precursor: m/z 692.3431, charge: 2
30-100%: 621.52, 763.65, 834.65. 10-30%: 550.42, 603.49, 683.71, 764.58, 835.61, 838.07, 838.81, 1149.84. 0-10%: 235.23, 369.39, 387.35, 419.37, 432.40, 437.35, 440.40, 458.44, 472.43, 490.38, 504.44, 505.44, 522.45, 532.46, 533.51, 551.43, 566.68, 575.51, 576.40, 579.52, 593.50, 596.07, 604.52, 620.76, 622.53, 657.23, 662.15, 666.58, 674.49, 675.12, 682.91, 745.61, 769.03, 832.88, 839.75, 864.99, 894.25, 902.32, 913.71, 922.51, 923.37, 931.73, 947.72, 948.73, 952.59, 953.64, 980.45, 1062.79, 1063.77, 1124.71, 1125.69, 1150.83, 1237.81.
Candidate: AYSDLAPSFGDLK
Est. probability: 99%
Competing matches: none in contention
Mods: none | Formula: C63H94N14O21 | Theoretical neutral mass: 1382.6718 Da | Mass error: -0.1 ppm | Intensity explained: 83% | Bond coverage: 10 of 12 | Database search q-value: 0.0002 | Measured neutral mass: 1382.672 Da | Order not fixed by the main ion series: A1-Y2, G10-D11
Labelled peaks: 432.40: y4, 579.52: y5, 666.58: y6, 763.65: y7, 834.65: y8, 947.72: y9, 1062.79: y10, 1149.84: y11, 575.51: y11^2+, 437.35: b4, 550.42: b5, 621.52: b6, 952.59: b9, 1124.71: b11, 1237.81: b12, 419.37: b4-H2O, 532.46: b5-H2O, 603.49: b6-H2O, 522.45: a5, 593.50: a6, 683.71: prec-H2O^2+, 533.51: b5-H2O isotope, 551.43: b5 isotope, 604.52: b6-H2O isotope, 622.53: b6 isotope, 764.58: y7 isotope, 835.61: y8 isotope, 948.73: y9 isotope, 953.64: b9 isotope, 1063.77: y10 isotope, 1125.69: b11 isotope, 1150.83: y11 isotope

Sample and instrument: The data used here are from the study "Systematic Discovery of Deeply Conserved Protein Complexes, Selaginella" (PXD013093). Sampled organism(s): Selaginella moellendorffii. The proteins underwent trypsin digestion. Data acquired on Orbitrap Fusion Lumos. Expect fragment mass errors of up to 0.5 m/z.